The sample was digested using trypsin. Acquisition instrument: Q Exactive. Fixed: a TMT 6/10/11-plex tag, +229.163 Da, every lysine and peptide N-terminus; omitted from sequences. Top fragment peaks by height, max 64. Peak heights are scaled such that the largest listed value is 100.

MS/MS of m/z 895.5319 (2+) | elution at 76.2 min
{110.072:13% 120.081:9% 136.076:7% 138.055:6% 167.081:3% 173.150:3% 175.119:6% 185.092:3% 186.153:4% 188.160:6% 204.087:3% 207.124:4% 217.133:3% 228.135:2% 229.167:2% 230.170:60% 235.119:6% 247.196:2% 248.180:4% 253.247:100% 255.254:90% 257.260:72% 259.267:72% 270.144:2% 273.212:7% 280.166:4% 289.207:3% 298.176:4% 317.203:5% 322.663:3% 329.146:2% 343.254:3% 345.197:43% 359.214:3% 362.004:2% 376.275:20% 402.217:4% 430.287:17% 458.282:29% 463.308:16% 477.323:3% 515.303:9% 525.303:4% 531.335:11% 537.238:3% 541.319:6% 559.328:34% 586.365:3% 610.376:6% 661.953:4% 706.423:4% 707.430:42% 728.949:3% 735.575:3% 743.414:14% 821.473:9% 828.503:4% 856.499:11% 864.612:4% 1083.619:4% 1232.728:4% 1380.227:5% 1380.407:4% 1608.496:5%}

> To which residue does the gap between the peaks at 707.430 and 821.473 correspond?
With a residue mass of 114.043, asparagine (N) matches the gap of 114.043.

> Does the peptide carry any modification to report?
Negative.

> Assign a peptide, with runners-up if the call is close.
  DLTPSILNPFSK 0.99

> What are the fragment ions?
376.28 [y1]; 463.31 [y2]; 610.38 [y3]; 707.43 [y4]; 821.47 [y5]; 345.20 [b1]; 458.28 [b2]; 559.33 [b3]; 743.41 [b5]; 856.50 [b6]; 1083.62 [b8]; 541.32 [b3-H2O]; 317.20 [a1]; 430.29 [a2]; 531.34 [a3]; 828.50 [a6]; 280.17 [int PSI-H2O]; 298.18 [int PSI]; 525.30 [int PSILN]; 120.08 [immonium F]; 230.17 [tag ion]

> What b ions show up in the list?
b1, b2, b3, b5, b6 and b8.